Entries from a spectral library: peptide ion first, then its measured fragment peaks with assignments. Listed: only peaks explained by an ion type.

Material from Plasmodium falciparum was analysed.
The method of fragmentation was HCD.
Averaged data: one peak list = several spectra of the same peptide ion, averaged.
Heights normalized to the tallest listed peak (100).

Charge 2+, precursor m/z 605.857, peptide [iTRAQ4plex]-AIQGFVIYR
136.076 22 Y immonium
145.109 35 tag ion
158.092 12 y1-17
175.119 11 y1
177.102 6 internal GF-28
188.151 16 a1
205.096 6 internal GF
216.146 27 b1
301.235 6 a2
304.165 6 internal GFV
329.231 13 b2
333.155 7 internal QGF
338.182 14 y2
417.253 13 internal GFVI
429.294 8 a3
451.266 22 y3
457.289 40 b3
514.310 28 b4
550.335 19 y4
597.344 22 parent-17^2
633.383 26 a5
661.378 44 b5
697.403 20 y5
754.424 100 y6
760.446 29 b6
865.458 27 y7-17
873.532 11 b7
882.482 78 y7
995.566 55 y8
How sure: 0.99

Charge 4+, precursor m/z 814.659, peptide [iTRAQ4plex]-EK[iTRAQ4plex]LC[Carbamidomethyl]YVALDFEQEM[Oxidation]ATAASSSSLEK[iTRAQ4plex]
136.076 31 Y immonium
145.108 16 tag ion
201.123 12 internal SL
229.118 10 internal LD
291.214 72 y1
420.257 30 y2
491.767 32 b5^2
533.341 18 y3
541.302 41 b6^2
576.820 60 b7^2
620.374 18 y4
633.363 13 b8^2
690.874 100 b9^2
707.406 19 y5
764.409 19 b10^2
794.439 21 y6
828.930 24 b11^2
881.468 29 y7
892.959 11 b12^2
893.461 14 b12^2 isotope
952.505 25 y8
957.480 13 b13^2
1023.544 12 y9
1081.595 14 b6
1124.587 8 y10
How sure: 0.98

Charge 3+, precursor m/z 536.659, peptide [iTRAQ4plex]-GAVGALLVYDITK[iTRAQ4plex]
136.076 58 Y immonium
145.108 10 tag ion
251.103 5 internal YD-28
273.169 7 b2
279.098 9 internal YD
291.216 66 y1
344.242 6 a3
378.167 5 internal VYD
392.264 71 y2
429.259 26 b4
472.301 12 a5
500.297 100 b5
505.348 36 y3
585.383 18 a6
613.381 99 b6
620.376 32 y4
726.466 35 b7
783.440 28 y5
882.509 5 y6
How sure: 0.99